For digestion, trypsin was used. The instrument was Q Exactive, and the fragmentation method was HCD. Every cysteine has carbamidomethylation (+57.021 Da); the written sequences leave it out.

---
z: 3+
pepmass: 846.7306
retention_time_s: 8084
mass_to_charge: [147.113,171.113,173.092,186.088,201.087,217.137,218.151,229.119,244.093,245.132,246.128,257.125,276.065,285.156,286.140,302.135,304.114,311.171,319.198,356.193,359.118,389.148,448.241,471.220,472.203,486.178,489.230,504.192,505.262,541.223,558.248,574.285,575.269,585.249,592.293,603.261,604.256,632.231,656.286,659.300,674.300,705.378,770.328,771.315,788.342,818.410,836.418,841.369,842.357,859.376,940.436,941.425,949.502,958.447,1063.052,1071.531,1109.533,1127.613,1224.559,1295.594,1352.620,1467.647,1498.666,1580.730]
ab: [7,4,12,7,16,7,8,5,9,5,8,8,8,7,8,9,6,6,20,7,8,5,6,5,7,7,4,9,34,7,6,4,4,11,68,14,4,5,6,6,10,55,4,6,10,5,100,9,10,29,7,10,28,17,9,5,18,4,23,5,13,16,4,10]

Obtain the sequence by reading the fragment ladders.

Charge 3+ and m/z 846.7306 put the neutral mass of the precursor at 2537.170 Da.

y series | from C-terminus | start H2O + H+ (19.018):
y1 147.113: +128.095 = K
y2 218.151: +71.038 = A
y3 319.198: +101.047 = T
y4 448.241: +129.043 = E
y5 505.262: +57.021 = G
y6 592.293: +87.031 = S
y7 705.378: +113.085 = L/I
y8 836.418: +131.040 = M
y9 949.502: +113.084 = L/I
y10 1109.533: +160.031 = C(+57.02)
y11 1224.559: +115.026 = D
y12 1295.594: +71.035 = A
y13 1352.620: +57.026 = G
y14 1467.647: +115.027 = D
y15 1580.730: +113.083 = L/I
The whole peptide (MH+) lies 957.45 above the last y ion, matching unidentified residues

b ions, from the N-terminus, starting at a proton (1.007):
b2 201.087: +200.080 = a gap that could be A + E
b3 302.135: +101.048 = T
b5 504.192: +202.057 = a gap that could be D + S
b6 603.261: +99.069 = V
b7 674.300: +71.039 = A
b8 788.342: +114.042 = N
b9 859.376: +71.034 = A
b10 958.447: +99.071 = V
b11 1071.531: +113.084 = L/I

These steps get as far as <gap 200.080>T<gap 202.057>VANAVLDGADCLMLSGETAK, leaving the gaps open. Mass does not tell L from I, so L stands for either.

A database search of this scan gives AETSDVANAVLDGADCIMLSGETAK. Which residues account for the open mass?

- AE: calculated 200.080, observed 200.080
- SD: calculated 202.059, observed 202.057
Its calculated mass is 2537.163 Da, and the precursor gives 2537.170.

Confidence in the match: secure
Peaks accounted for: 147.113 y1, 218.151 y2, 319.198 y3, 448.241 y4, 505.262 y5, 592.293 y6, 705.378 y7, 836.418 y8, 949.502 y9, 1109.533 y10, 1224.559 y11, 1295.594 y12, 1352.620 y13, 1467.647 y14, 1580.730 y15, 201.087 b2, 302.135 b3, 504.192 b5, 603.261 b6, 674.300 b7, 788.342 b8, 859.376 b9, 958.447 b10, 1071.531 b11, 574.285 y6-H2O, 575.269 y6-NH3, 818.410 y8-H2O, 486.178 b5-H2O, 585.249 b6-H2O, 656.286 b7-H2O, 770.328 b8-H2O, 771.315 b8-NH3, 841.369 b9-H2O, 842.357 b9-NH3, 940.436 b10-H2O, 941.425 b10-NH3, 173.092 a2, 171.113 internal VA, 186.088 internal AN, 217.137 internal IM-CO, 229.119 internal LD, 244.093 internal DGA, 245.132 internal IM, 257.125 internal ANA, 276.065 internal DC, 285.156 internal VAN, 286.140 internal DVA, 304.114 internal TSD, 356.193 internal VANA, 359.118 internal DGAD, 389.148 internal DCI